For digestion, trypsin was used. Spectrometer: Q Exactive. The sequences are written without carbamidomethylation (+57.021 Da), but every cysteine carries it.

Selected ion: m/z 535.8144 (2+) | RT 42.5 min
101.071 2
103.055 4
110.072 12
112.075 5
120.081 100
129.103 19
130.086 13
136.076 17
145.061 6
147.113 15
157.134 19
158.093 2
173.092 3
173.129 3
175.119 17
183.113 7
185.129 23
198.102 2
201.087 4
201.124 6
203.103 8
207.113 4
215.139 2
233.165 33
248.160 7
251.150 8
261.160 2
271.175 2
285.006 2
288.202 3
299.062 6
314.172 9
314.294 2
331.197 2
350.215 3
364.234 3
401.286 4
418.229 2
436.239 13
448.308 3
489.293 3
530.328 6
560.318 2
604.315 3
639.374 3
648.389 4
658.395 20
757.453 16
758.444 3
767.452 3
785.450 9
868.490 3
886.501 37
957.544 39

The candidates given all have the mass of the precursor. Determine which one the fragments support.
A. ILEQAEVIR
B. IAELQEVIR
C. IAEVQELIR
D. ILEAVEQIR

Select C (IAEVQELIR).

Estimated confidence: very high
Fragment annotation: 957.544 -> y8; 886.501 -> y7; 185.129 -> b2; 658.395 -> y5; 157.134 -> a2; 175.119 -> y1; 757.453 -> y6; 314.172 -> b3; 530.328 -> y4; 401.286 -> y3; 288.202 -> y2; 868.490 -> y7-18; 158.093 -> y1-17; 271.175 -> y2-17; 101.071 -> imm(Q)